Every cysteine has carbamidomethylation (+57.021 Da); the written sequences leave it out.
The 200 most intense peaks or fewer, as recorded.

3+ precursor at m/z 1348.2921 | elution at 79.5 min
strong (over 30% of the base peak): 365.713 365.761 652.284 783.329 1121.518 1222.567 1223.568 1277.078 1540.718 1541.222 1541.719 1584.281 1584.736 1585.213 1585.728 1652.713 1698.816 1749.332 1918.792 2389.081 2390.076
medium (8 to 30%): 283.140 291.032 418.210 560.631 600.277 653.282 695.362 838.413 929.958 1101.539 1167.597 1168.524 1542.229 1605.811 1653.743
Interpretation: AAFQETDISPANFVYPLFIHEGEEDTPIGAMPGCYR (very likely)
Monoisotopic mass: 4041.8553 Da | Bond coverage: 9 of 35 | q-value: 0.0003 | Source protein: Delta-aminolevulinic acid dehydratase 1, chloroplastic (HEMB1, Q9SFH9) | Measured neutral mass: 4041.854 Da | Residues whose order the peaks leave open: A1-Q4, E5-S9, P10-Y15, P16-I19, H20-E21, G22-D25, P27-A30, P32-R36
Fragment annotation: y5 = 652.284 | y6 +M = 783.329 | y10 = 1121.518 | y11 +T = 1222.567 | y15 = 1652.713 | y17 +HE = 1918.792 | y21 = 2389.081 | y27^2 = 1540.718 | b4 = 418.210 | internal PAN = 283.140 | y5 M+1 = 653.282 | y11 M+1 = 1223.568 | y27^2 M+1 = 1541.222 | y27^2 M+2 = 1541.719 | y27^2 M+3 = 1542.229 | y21 M+1 = 2390.076

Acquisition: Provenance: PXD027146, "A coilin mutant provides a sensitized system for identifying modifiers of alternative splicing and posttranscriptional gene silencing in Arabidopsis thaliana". Material from Arabidopsis thaliana was analysed. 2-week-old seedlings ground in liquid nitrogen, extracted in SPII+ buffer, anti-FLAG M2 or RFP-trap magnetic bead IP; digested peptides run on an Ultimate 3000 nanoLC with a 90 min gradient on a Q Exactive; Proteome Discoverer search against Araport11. The sample: strain: Col-0; material: seedlings; time: 2 weeks old. The protease here was trypsin. The instrument in this experiment was Q Exactive; ions were fragmented by HCD.